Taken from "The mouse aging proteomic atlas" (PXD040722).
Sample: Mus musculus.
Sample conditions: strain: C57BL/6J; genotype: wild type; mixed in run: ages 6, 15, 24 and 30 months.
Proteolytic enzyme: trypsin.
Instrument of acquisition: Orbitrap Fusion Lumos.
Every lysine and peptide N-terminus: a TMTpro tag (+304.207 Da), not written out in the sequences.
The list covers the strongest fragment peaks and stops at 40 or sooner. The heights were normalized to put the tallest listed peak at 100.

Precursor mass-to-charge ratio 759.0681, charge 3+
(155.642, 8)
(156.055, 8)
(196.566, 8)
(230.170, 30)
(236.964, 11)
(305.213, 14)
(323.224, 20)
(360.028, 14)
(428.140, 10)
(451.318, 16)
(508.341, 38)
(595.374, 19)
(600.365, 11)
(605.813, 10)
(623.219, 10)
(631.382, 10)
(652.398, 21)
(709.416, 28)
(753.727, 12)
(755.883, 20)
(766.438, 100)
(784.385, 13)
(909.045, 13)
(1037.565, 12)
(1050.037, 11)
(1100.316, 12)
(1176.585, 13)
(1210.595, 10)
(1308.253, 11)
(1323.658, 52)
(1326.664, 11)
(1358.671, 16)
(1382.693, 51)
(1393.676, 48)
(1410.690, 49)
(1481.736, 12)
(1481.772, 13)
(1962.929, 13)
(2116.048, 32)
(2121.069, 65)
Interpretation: RTNSTGGSSGNSVGGGSGK, 0.99
PTMs: only the fixed ones
Chemical formula: C78[13C]14H157N27[15N]4O35
Theoretical neutral mass: 2274.1809 Da
Bond coverage: 8 of 18
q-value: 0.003
Protein: ELKS/Rab6-interacting/CAST family member 1 (Erc1, Q99MI1)
Protein positions: 34-52
Taxon: Mus musculus
Measured neutral mass: 2274.182 Da
Annotated peaks:
(155.642, 8) [?]
(156.055, 8) [?]
(196.566, 8) [?]
(230.170, 30) [?]
(236.964, 11) [?]
(305.213, 14) [intact tag]
(323.224, 20) [?]
(360.028, 14) [?]
(428.140, 10) [?]
(451.318, 16) [y1+]
(508.341, 38) [y2+]
(595.374, 19) [y3+]
(600.365, 11) [?]
(605.813, 10) [?]
(623.219, 10) [?]
(631.382, 10) [?]
(652.398, 21) [y4+]
(709.416, 28) [y5+]
(753.727, 12) [?]
(755.883, 20) [?]
(766.438, 100) [y6+]
(784.385, 13) [?]
(909.045, 13) [?]
(1037.565, 12) [?]
(1050.037, 11) [?]
(1100.316, 12) [?]
(1176.585, 13) [?]
(1210.595, 10) [?]
(1308.253, 11) [?]
(1323.658, 52) [b11+]
(1326.664, 11) [?]
(1358.671, 16) [?]
(1382.693, 51) [a12+]
(1393.676, 48) [?]
(1410.690, 49) [b12+]
(1481.736, 12) [?]
(1481.772, 13) [?]
(1962.929, 13) [?]
(2116.048, 32) [?]
(2121.069, 65) [?]